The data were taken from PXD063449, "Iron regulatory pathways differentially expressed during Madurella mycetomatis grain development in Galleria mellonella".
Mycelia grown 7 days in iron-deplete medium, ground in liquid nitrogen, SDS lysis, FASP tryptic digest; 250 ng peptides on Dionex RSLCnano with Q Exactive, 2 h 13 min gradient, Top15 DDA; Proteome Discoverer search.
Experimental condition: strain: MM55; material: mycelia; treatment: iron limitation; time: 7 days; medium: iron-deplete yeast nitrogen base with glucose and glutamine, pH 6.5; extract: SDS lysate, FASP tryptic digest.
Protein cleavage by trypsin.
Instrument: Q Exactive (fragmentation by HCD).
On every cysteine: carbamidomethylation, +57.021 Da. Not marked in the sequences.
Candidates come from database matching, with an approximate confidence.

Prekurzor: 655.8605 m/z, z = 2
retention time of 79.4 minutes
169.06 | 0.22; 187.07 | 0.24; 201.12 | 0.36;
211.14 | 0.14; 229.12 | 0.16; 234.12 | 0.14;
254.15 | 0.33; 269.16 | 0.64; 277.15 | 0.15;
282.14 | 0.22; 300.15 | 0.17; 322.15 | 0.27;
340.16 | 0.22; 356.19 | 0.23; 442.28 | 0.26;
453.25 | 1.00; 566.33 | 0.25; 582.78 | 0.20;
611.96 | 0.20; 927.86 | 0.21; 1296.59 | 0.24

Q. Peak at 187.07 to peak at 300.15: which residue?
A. The separation is 113.08, consistent with leucine or isoleucine (L/I) at residue mass 113.08.

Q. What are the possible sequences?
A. EGIANFLLPSHL 99%

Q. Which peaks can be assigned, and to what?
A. y4+ at 453.25, y2+ at 269.16, internal PSH at 322.15, y5+ at 566.33, b2+ at 187.07, y3+ at 356.19, b2-H2O+ at 169.06, b3-H2O+ at 282.14, b3+ at 300.15, internal LP at 211.14

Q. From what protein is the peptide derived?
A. Multifunctional methyltransferase subunit trm112 (MMYC01_205750, A0A175W1B2), residues 123 to 134.

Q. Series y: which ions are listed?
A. y2, y3, y4 and y5.

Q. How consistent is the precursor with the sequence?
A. Theoretical m/z = 655.8588, thus error = +2.6 ppm.